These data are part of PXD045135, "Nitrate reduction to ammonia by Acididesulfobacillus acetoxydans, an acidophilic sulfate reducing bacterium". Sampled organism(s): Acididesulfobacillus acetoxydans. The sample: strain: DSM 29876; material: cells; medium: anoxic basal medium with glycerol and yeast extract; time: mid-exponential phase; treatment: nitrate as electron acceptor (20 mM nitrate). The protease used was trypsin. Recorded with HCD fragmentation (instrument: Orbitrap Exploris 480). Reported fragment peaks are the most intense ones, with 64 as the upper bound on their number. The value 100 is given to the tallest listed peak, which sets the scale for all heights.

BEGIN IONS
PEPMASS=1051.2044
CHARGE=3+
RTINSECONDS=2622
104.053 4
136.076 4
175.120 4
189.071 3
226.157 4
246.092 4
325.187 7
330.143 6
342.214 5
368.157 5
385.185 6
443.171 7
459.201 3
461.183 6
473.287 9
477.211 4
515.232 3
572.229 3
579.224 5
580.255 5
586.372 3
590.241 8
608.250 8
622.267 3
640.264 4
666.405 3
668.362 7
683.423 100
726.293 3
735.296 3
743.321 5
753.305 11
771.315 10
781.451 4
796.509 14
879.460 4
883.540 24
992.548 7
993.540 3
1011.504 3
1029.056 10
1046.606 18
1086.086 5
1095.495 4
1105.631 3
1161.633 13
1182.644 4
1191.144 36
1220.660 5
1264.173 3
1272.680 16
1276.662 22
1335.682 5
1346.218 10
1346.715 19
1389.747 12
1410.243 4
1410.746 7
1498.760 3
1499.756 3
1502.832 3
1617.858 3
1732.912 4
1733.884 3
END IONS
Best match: MGGSGAFYPLNPKVDDILDDYSIPLGQIR 99%
Modified residues: none
Molecular formula: C142H219N35O44S
Monoisotopic mass: 3150.5696 Da
Error: +6.9 ppm
Cleavages seen: 20 of 28
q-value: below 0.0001
Protein's organism: Acididesulfobacillus acetoxydans
Precursor neutral mass: 3150.591 Da
Assigned peaks: 104.05 = imm M, 136.08 = imm Y, 175.12 = y1, 189.07 = b2, 226.16 = internal-PK, 246.09 = b3, 325.19 = internal-PLN, 342.21 = y6++, 443.17 = b6-H2O, 461.18 = b6, 473.29 = y4, 580.26 = a7, 586.37 = y5, 590.24 = b7-H2O, 608.25 = b7, 668.36 = internal-PKVDDI, 683.42 = y6, 743.32 = a8, 753.31 = b8-H2O, 771.32 = b8, 796.51 = y7, 883.54 = y8, 1029.06 = y18++, 1046.61 = y9, 1086.09 = y19++, 1095.50 = b11, 1161.63 = y10, 1191.14 = y21++, 1264.17 = y22-NH3++, 1272.68 = y22++, 1276.66 = y11, 1346.22 = y23++, 1346.72 = y23++ iso1, 1389.75 = y12, 1410.24 = y25++, 1410.75 = y25++ iso1, 1502.83 = y13, 1617.86 = y14